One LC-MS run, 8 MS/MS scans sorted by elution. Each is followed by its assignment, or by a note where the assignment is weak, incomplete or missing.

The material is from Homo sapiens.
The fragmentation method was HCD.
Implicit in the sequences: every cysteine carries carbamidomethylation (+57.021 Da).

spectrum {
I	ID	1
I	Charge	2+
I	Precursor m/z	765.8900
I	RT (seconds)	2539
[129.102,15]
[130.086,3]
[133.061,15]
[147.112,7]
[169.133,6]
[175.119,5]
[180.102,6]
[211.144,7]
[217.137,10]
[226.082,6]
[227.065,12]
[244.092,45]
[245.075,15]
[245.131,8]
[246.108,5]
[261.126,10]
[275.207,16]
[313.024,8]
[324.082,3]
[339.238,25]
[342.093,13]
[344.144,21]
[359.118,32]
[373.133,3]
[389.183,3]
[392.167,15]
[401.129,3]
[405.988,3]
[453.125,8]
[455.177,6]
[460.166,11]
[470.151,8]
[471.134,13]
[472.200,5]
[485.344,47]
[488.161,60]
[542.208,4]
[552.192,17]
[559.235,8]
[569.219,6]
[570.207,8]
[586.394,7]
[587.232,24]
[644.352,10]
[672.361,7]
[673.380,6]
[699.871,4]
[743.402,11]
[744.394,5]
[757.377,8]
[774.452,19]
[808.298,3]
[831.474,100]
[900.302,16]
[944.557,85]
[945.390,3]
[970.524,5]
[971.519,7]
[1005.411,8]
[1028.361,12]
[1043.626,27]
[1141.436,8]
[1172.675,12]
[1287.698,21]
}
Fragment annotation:
  129.102 y1-H2O
  130.086 y1-NH3
  147.112 y1
  211.144 int PL
  226.082 b2-H2O
  227.065 b2-NH3
  244.092 b2
  245.075 int DE
  275.207 y2
  339.238 int PLK
  342.093 b3-NH3
  344.144 int DEV
  359.118 b3
  373.133 int QDE
  460.166 a4
  470.151 b4-H2O
  471.134 b4-NH3
  472.200 int QDEV
  485.344 y4
  488.161 b4
  559.235 a5
  569.219 b5-H2O
  570.207 b5-NH3
  586.394 y5
  587.232 b5
  644.352 y12++
  699.871 y13-NH3++
  757.377 precursor-NH3++
  774.452 y7
  831.474 y8
  944.557 y9
  945.390 b9
  1043.626 y10
  1172.675 y11
  1287.698 y12
Call: DQDEVLGGMTPLKK
ID confidence: 0.90
Error: -6.9 ppm
Source protein: N-acetylglucosamine-6-sulfatase (GNS, P15586)

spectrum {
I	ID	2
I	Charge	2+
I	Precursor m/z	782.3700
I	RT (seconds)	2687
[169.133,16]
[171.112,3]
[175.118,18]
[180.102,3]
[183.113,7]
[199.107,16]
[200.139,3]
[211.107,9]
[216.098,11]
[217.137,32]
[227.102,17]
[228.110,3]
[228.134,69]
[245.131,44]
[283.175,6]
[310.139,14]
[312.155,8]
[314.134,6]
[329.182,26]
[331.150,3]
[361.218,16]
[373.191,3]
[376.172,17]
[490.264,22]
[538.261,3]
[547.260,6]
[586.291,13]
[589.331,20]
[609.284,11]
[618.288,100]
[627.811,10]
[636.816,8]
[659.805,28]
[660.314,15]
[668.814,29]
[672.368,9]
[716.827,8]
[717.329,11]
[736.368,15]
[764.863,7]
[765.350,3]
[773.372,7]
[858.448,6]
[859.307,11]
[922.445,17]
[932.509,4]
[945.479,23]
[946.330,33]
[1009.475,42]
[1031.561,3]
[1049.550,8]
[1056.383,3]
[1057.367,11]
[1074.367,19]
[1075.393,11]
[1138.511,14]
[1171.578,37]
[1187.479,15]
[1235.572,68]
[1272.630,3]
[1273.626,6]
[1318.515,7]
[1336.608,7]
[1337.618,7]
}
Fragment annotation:
  171.112 int TP-CO
  175.118 y1
  199.107 int TP
  200.139 a2
  211.107 b2-NH3
  216.098 int NT
  227.102 int PE
  228.134 b2
  312.155 b3-NH3
  314.134 int PES
  329.182 b3
  361.218 y3
  490.264 y4
  586.291 y10-CH4SO++
  589.331 y5
  609.284 y10-H2O++
  618.288 y10++
  636.816 y11-CH4SO++
  659.805 y11-H2O++
  668.814 y11++
  672.368 y6-CH4SO
  716.827 y12-H2O++
  717.329 y12-NH3++
  736.368 y6
  773.372 precursor-H2O++
  858.448 y7-CH4SO
  922.445 y7
  945.479 y8-CH4SO
  1009.475 y8
  1138.511 y9
  1171.578 y10-CH4SO
  1235.572 y10
  1336.608 y11
  1337.618 y11 isotope
Call: LNTPESWM[+15.9949]VESVR
ID confidence: 0.90
Error: -9.2 ppm
Source protein: UDP-glucose:glycoprotein glucosyltransferase 1 (UGGT1, Q9NYU2)

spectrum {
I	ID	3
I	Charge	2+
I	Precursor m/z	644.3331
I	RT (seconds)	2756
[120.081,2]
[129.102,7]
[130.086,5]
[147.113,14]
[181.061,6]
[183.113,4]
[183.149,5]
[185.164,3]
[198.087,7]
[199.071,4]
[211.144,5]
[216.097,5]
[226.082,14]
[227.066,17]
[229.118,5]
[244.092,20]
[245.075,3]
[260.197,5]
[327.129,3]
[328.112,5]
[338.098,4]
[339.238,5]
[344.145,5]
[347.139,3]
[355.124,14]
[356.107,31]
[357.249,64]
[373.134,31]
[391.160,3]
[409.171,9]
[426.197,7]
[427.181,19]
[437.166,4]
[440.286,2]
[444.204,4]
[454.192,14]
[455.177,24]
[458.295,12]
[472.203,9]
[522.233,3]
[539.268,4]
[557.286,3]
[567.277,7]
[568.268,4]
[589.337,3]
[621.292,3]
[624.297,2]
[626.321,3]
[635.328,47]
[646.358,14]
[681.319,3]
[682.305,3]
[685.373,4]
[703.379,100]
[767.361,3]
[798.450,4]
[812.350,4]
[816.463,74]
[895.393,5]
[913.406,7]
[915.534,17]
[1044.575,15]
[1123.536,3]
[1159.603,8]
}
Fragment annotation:
  129.102 y1-H2O
  130.086 y1-NH3
  147.113 y1
  183.149 int PL-CO
  211.144 int PL
  216.097 a2
  226.082 b2-H2O
  227.066 b2-NH3
  229.118 int EV
  244.092 b2
  245.075 int DE
  260.197 y2
  339.238 y3-H2O
  344.145 int DEV
  347.139 int GGMT
  355.124 b3-H2O
  356.107 b3-NH3
  357.249 y3
  373.134 b3
  440.286 y4-H2O
  454.192 b4-H2O
  455.177 b4-NH3
  458.295 y4
  472.203 b4
  567.277 b5-H2O
  589.337 y5
  624.297 b6-H2O
  635.328 precursor-H2O++
  646.358 y6
  681.319 b7-H2O
  682.305 b7-NH3
  685.373 y7-H2O
  703.379 y7
  798.450 y8-H2O
  816.463 y8
  913.406 b9-H2O
  915.534 y9
  1044.575 y10
  1123.536 b11-H2O
  1159.603 y11
Call: QDEVLGGMTPLK
ID confidence: 0.99
Error: -1.9 ppm
Source protein: N-acetylglucosamine-6-sulfatase (GNS, P15586)

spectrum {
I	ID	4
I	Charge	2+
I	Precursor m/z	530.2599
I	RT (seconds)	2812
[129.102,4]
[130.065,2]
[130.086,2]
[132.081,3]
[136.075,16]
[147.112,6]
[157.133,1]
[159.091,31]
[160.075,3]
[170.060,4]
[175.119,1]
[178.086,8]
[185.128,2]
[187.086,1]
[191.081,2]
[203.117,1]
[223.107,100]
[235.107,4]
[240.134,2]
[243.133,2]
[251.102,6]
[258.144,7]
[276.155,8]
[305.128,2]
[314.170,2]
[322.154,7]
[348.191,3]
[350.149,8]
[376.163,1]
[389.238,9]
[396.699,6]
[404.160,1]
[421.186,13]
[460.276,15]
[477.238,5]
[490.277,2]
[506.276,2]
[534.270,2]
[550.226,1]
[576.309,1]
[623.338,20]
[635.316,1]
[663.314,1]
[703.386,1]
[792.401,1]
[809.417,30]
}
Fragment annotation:
  129.102 y1-H2O
  130.086 y1-NH3
  136.075 Y immonium
  147.112 y1
  157.133 int AL-CO
  159.091 W immonium
  185.128 int AL
  223.107 a2
  235.107 int YA
  243.133 int LE
  251.102 b2
  258.144 y2-H2O
  276.155 y2
  314.170 int ALE
  322.154 int YW-CO
  348.191 int YAL
  350.149 int YW
  389.238 y3
  396.699 y6-NH3++
  421.186 int WYA
  460.276 y4
  534.270 int WYAL
  623.338 y5
  809.417 y6
Call: SYWYALEK
ID confidence: 0.99
Error: -1.9 ppm
Source protein: N-acetylglucosamine-6-sulfatase (GNS, P15586)

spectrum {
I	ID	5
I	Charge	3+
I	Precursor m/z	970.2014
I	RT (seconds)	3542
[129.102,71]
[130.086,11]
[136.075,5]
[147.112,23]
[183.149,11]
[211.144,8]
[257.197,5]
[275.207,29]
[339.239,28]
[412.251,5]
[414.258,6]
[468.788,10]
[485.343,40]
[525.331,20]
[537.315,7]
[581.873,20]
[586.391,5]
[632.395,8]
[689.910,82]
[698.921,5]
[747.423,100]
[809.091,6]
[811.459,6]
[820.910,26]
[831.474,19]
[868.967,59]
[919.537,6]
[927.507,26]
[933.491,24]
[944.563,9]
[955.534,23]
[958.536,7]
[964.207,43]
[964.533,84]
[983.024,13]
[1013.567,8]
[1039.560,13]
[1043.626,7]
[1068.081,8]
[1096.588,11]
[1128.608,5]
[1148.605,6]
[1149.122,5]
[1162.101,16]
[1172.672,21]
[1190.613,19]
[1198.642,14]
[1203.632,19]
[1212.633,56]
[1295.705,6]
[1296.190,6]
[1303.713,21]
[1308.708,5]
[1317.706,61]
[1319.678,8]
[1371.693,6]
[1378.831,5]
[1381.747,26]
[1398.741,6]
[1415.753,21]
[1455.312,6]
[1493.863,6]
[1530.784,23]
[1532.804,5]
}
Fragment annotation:
  129.102 y1-H2O
  130.086 y1-NH3
  147.112 y1
  183.149 int PL-CO
  211.144 int PL
  257.197 y2-H2O
  275.207 y2
  339.239 int PLK
  412.251 b7++
  414.258 b3
  468.788 b8++
  485.343 y4
  525.331 b9++
  581.873 b10++
  586.391 y5
  632.395 b11++
  689.910 b12++
  747.423 b13++
  811.459 b14++
  831.474 y8
  868.967 b15++
  919.537 b8-NH3
  933.491 b16++
  944.563 y9
  964.207 precursor-H2O+++
  964.533 precursor-NH3+++
  983.024 b17++
  1039.560 b18++
  1043.626 y10
  1068.081 b19++
  1096.588 b20++
  1162.101 b21++
  1172.672 y11
  1203.632 b22-H2O++
  1212.633 b22++
  1308.708 b24-H2O++
  1317.706 b24++
  1378.831 b12
  1381.747 b25++
  1398.741 y13-NH3
  1415.753 y13
  1530.784 y14
Call: TRRPNVVLLLTDDQDEVLGGMTPLKK
ID confidence: 0.99
Error: -1.0 ppm
Source protein: N-acetylglucosamine-6-sulfatase (GNS, P15586)

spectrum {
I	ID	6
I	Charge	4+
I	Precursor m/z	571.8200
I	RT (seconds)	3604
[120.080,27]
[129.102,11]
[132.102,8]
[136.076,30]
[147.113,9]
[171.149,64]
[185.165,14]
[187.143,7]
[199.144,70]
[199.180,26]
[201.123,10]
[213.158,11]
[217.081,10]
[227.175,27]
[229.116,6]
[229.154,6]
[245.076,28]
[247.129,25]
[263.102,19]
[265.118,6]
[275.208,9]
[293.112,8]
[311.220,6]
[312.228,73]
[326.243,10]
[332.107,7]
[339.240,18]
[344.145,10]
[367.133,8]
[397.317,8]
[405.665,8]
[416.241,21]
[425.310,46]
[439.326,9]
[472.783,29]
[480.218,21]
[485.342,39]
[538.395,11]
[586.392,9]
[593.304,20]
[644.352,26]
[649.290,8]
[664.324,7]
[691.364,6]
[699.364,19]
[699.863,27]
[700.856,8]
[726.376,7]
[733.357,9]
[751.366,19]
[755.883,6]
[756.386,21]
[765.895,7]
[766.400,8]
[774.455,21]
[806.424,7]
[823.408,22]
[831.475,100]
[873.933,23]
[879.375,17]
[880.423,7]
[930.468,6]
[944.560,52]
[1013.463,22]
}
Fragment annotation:
  129.102 y1-H2O
  147.113 y1
  171.149 a2
  185.165 int VL-CO
  199.144 b2
  199.180 int LL-CO
  201.123 int EV-CO
  213.158 int VL
  217.081 int TD
  227.175 int LL
  229.116 int EV
  245.076 int DE
  275.208 y2
  312.228 b3
  326.243 int VLL
  332.107 int TDD
  339.240 int PLK
  344.145 int DEV
  397.317 a4
  416.241 y8++
  425.310 b4
  439.326 int VLLL
  472.783 y9++
  485.342 y4
  538.395 b5
  586.392 y5
  644.352 y12++
  699.863 y13-NH3++
  765.895 y14++
  766.400 y14++ isotope
  774.455 y7
  823.408 y15++
  831.475 y8
  873.933 y16++
  930.468 y17++
  944.560 y9
Call: VVLLLTDDQDEVLGGMTPLKK
ID confidence: 0.90
Error: +4.9 ppm
Source protein: N-acetylglucosamine-6-sulfatase (GNS, P15586)

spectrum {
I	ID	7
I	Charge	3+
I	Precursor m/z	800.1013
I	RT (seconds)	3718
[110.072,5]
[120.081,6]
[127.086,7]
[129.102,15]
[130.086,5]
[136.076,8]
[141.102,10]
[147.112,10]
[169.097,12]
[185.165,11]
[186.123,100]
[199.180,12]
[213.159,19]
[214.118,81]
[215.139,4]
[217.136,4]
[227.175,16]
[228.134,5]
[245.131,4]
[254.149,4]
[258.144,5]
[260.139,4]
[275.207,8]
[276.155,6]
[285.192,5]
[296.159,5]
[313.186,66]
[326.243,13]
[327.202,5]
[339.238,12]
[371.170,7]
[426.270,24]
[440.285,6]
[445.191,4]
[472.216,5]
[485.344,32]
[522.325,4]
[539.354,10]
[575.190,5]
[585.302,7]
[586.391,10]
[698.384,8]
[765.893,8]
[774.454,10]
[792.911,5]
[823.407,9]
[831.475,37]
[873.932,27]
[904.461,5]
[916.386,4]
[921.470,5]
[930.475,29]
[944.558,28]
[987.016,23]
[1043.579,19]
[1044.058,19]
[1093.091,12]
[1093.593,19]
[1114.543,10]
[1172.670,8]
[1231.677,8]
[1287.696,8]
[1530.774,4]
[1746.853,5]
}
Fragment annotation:
  129.102 y1-H2O
  130.086 y1-NH3
  147.112 y1
  185.165 int VL-CO
  186.123 a2
  199.180 int LL-CO
  213.159 int VL
  214.118 b2
  215.139 int LT
  227.175 int LL
  228.134 int LGG
  275.207 y2
  285.192 a3
  296.159 b3-NH3
  313.186 b3
  326.243 int VLL
  327.202 int VLGG
  339.238 int PLK
  426.270 b4
  440.285 int TPLK
  445.191 int LTDD
  485.344 y4
  539.354 b5
  586.391 y5
  765.893 y14++
  774.454 y7
  823.407 y15++
  831.475 y8
  873.932 y16++
  921.470 y17-H2O++
  930.475 y17++
  944.558 y9
  987.016 y18++
  1093.091 y20++
  1093.593 b10-H2O
  1172.670 y11
  1287.696 y12
  1530.774 y14
  1746.853 y16
Call: NVVLLLTDDQDEVLGGMTPLKK
ID confidence: 0.99
Error: -0.2 ppm
Source protein: N-acetylglucosamine-6-sulfatase (GNS, P15586)

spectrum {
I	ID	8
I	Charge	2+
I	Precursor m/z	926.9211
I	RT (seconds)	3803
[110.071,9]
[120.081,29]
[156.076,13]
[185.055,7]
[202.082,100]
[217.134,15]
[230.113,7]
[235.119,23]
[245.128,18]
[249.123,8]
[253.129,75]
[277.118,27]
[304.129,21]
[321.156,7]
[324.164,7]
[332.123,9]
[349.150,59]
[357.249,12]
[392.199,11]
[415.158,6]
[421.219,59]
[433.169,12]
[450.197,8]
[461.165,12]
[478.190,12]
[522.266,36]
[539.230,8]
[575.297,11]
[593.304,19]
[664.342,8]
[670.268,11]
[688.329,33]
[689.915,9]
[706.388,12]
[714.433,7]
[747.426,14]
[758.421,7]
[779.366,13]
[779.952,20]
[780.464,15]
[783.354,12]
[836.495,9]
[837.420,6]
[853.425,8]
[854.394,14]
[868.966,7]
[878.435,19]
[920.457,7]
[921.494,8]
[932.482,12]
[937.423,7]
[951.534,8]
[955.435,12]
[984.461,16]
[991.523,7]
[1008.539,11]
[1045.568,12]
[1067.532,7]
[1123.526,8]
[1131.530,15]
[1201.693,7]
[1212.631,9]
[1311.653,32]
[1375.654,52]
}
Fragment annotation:
  110.071 H immonium
  120.081 F immonium
  156.076 y1
  185.055 b2-NH3
  202.082 b2
  217.134 int PF-CO
  235.119 y2-H2O
  245.128 int PF
  249.123 int FE-CO
  253.129 y2
  277.118 int FE
  321.156 a3
  324.164 y3
  332.123 b3-NH3
  349.150 b3
  392.199 int PFF
  421.219 y4
  450.197 a4
  461.165 b4-NH3
  478.190 b4
  522.266 y5
  539.230 int FMM[+15.9949]I
  575.297 y6-H2O
  593.304 y6
  670.268 int PFFMM[+15.9949]
  688.329 y12++
  706.388 y7
  783.354 int PFFMM[+15.9949]I
  853.425 y8
  984.461 y9
  1067.532 y10-CH4SO
  1131.530 y10
  1311.653 y12-CH4SO
  1375.654 y12
Call: SNFEPFFMM[+15.9949]IATPAPH
ID confidence: 0.60
Next best: SNFEPFFM[+15.9949]MIATPAPH - 0.40
Positional isomers that this scan does not fully resolve.
Source protein: N-acetylglucosamine-6-sulfatase (GNS, P15586)